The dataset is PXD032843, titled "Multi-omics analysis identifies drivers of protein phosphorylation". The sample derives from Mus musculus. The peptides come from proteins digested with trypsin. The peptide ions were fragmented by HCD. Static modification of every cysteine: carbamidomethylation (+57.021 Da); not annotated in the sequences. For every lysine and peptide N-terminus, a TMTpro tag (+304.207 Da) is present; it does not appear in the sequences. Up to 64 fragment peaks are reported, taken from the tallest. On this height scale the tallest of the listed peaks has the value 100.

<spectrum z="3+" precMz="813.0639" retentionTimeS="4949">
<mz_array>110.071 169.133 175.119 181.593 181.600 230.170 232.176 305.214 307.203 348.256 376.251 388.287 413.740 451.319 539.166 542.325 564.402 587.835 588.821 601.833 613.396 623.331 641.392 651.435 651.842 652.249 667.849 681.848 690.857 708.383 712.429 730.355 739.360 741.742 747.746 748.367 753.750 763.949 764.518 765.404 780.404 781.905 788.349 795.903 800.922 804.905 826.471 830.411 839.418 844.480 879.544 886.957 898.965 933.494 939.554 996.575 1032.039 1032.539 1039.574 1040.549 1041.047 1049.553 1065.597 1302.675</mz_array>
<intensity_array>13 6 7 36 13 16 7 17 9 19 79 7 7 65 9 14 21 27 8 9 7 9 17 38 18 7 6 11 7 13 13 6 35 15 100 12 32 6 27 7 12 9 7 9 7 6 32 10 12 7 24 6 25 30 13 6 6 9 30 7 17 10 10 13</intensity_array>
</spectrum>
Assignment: APS(ph)VANIGS(ph)HCDLSLK
ID confidence: 99%
PTMs: phosphorylation on S3 and phosphorylation on S9
Formula: C86[13C]14H169N23[15N]4O36P2S
Monoisotopic mass: 2436.1771 Da
Intensity explained: 49%
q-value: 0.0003
Source protein: Filamin-A (Flna, Q8BTM8)
Residues: 2150-2165
Observed mass: 2436.170 Da
Order not fixed by the main ion series: P2-S9
Interpreted peaks: {"110.071": "immonium H", "305.214": "intact tag", "348.256": "a1", "376.251": "b1", "451.319": "y1", "542.325": "b3-98", "564.402": "y2", "588.821": "y7^2", "623.331": "y8-98^2", "641.392": "b4-98", "651.435": "y3", "651.842": "y9-98^2", "708.383": "y10-98^2", "712.429": "b5-98", "748.367": "y10-18^2", "764.518": "y4", "765.404": "y11-98^2", "780.404": "precursor-98^3", "788.349": "b12-98^2", "800.922": "y12-98^2", "826.471": "b6-98", "879.544": "y5", "939.554": "b7-98", "996.575": "b8-98", "1039.574": "y6", "1302.675": "y9-98"}